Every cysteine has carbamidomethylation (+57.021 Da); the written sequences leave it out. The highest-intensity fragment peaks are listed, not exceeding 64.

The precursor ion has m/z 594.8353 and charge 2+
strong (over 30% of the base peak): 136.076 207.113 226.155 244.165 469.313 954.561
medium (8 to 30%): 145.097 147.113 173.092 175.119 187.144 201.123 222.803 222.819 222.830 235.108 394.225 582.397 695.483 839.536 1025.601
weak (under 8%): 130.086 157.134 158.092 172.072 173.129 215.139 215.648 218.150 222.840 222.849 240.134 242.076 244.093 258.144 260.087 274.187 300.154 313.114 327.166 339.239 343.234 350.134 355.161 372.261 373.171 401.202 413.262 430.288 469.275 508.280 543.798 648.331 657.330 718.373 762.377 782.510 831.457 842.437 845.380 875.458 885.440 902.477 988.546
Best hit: YADGSLIPKPK (confident)
Mods: none
Chemical formula: C55H89N13O16
Explained intensity: 71%
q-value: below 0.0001
Protein match: NAD(P)H-hydrate epimerase (KK1_009260, A0A151TSK2)
Protein's organism: Cajanus cajan
Measured neutral mass: 1187.656 Da
Stretches of unproven order: none
Marked peaks: 130.09 is y1-NH3+, 136.08 is immonium Y, 147.11 is y1+, 173.13 is int. SL-CO, 201.12 is int. SL, 207.11 is a2+, 226.16 is y2-H2O+, 235.11 is b2+, 240.13 is int. GSL-H2O, 242.08 is int. DGS-H2O, 244.09 is int. ADG, 244.17 is y2+, 258.14 is int. GSL, 260.09 is int. DGS, 339.24 is int. IPK, 350.13 is b3+, 372.26 is y3+, 373.17 is int. DGSL, 469.28 is y9-NH3++, 469.31 is y4+, 582.40 is y5+, 695.48 is y6+, 782.51 is y7+, 839.54 is y8+, 954.56 is y9+, 1025.60 is y10+

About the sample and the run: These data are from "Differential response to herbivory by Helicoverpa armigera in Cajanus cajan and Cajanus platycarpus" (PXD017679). Taxonomy: Cajanus cajan. Sample details: material: leaf. Digestion was done with trypsin. Which instrument? Q Exactive HF.